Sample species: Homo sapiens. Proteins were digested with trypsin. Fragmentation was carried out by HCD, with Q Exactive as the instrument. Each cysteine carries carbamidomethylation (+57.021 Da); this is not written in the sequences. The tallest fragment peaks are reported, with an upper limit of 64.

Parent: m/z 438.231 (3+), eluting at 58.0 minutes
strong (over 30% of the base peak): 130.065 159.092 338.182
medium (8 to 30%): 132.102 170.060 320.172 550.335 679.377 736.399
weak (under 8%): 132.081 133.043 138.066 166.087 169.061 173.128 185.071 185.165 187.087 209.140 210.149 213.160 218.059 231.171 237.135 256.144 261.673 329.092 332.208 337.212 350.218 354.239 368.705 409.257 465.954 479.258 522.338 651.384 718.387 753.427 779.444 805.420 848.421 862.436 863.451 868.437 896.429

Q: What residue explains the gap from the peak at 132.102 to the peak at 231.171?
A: The gap is 99.069, which matches valine (V), residue mass 99.068.

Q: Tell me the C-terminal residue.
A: L/I (leucine or isoleucine).

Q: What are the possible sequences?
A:
* SLHVLEGCWVL - 99%

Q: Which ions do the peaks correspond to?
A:
132.102 y1
231.171 y2
338.182 b3
550.335 b5
679.377 b6
736.399 b7
368.705 b7 2+
896.429 b8
213.160 y2-H2O
320.172 b3-H2O
718.387 b7-H2O
173.128 a2
522.338 a5
651.384 a6
868.437 a8
209.140 internal HV-CO
218.059 internal GC
237.135 internal HV
350.218 internal LHV
479.258 internal HVLE
133.043 imm. C(cam)
159.092 imm. W

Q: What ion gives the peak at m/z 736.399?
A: At m/z 736.399 the ion is b7, which denotes the first 7 residues (SLHVLEG), charge 1+.

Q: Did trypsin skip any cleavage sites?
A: None present.

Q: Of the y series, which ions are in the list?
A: y1 and y2.

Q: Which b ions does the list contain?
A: b3, b5, b6, b7 and b8.